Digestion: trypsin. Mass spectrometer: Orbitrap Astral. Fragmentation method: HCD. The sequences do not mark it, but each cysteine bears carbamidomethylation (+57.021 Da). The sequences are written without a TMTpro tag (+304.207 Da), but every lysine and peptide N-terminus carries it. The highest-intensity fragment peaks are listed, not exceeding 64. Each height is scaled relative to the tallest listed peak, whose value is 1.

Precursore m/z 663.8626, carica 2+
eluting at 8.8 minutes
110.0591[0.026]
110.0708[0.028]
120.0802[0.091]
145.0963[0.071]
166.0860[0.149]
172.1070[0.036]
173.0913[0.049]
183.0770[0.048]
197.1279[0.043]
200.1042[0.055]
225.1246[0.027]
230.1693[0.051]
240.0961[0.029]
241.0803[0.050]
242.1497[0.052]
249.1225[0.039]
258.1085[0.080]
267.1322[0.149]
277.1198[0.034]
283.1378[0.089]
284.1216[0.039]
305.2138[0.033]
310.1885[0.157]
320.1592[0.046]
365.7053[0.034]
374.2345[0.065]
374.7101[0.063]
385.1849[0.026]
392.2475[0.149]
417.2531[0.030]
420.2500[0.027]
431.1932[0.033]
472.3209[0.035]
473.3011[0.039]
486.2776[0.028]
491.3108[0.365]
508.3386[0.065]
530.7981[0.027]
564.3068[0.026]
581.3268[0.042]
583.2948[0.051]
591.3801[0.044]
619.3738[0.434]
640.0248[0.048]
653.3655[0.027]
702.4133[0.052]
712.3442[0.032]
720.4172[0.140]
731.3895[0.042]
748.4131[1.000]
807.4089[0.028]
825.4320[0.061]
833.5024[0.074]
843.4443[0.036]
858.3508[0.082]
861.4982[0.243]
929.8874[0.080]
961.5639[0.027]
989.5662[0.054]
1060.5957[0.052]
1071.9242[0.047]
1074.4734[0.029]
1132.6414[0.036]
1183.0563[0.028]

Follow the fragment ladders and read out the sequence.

Neutral precursor mass: 1325.711 Da, from m/z 663.8626 at charge 2+.

b series, read from the N-terminus, starting from a proton (1.007):
b1 392.2475: +391.2402 = S with the terminal +304.21
b2 491.3108: +99.0633 = V
b3 619.3738: +128.0630 = Q
b4 748.4131: +129.0393 = E
b5 861.4982: +113.0851 = L/I
b6 989.5662: +128.0680 = Q
b7 1060.5957: +71.0295 = A
Delta (MH+ - H2O - last b): 248.11 = perhaps F + T (order unknown)

Together the steps give SVQELQA[gap 248.11], with each open stretch written as its mass. L is written for L/I.

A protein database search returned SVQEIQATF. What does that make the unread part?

248.11 Da is TF, whose residues add up to 248.116.
Total: 1325.715 Da calculated, 1325.711 Da from the precursor.

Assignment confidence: 0.99
Ion assignments: 748.4131: b4, 619.3738: b3, 491.3108: b2, 861.4982: b5, 166.0860: y1, 267.1322: y2, 392.2475: b1, 720.4172: a4, 120.0802: Imm-F, 258.1085: QE internal, 833.5024: a5, 145.0963: AT-CO internal, 200.1042: QA internal, 989.5662: b6, 1060.5957: b7, 242.1497: IQ internal, 173.0913: AT internal, 320.1592: y3-H2O, 591.3801: a3, 731.3895: b4-NH3, 473.3011: b2-H2O, 249.1225: y2-H2O, 172.1070: QA-CO internal, 305.2138: tag ion, 240.0961: QE-H2O internal, 961.5639: a6